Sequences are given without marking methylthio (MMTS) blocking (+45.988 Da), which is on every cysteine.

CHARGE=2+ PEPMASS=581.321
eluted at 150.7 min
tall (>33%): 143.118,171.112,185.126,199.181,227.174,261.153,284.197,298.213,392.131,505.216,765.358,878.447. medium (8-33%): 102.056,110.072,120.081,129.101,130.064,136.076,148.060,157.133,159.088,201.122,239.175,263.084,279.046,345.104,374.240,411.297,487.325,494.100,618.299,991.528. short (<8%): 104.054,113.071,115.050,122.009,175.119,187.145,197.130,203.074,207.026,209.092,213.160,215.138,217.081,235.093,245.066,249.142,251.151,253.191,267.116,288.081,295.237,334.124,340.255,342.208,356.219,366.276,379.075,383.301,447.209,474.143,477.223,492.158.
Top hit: GIILCELINK
Estimated confidence: 0.99
Runners-up: none in contention
Formula: C51H92N12O14S2 | Monoisotopic mass: 1160.6297 Da | Explained intensity: 51% | Bonds covered: 6 of 9 | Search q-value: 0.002 | From protein: Calponin (CNN3, A0A1L1RWF6) | Protein positions: 55-64 | Termini: one end was not made by the enzyme
Fragment assignments: [(102.056, "E immonium"), (129.101, "y1-H2O"), (143.118, "a2"), (171.112, "b2"), (261.153, "y2"), (284.197, "b3"), (356.219, "int. ELI"), (374.240, "y3"), (392.131, "int. LCE"), (487.325, "y4"), (505.216, "int. ILCE"), (765.358, "y6"), (878.447, "y7"), (991.528, "y8")]

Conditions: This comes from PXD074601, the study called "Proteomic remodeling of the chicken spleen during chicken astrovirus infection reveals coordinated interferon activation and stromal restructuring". This sample is of Gallus gallus origin. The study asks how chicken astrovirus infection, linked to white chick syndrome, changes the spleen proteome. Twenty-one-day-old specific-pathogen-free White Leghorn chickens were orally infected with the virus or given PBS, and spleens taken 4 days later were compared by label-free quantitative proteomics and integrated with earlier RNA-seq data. Sample details: strain: specific-pathogen-free White Leghorn; material: spleen; time: 4 days post-infection. Digestion was done with trypsin. Data acquired on Q Exactive.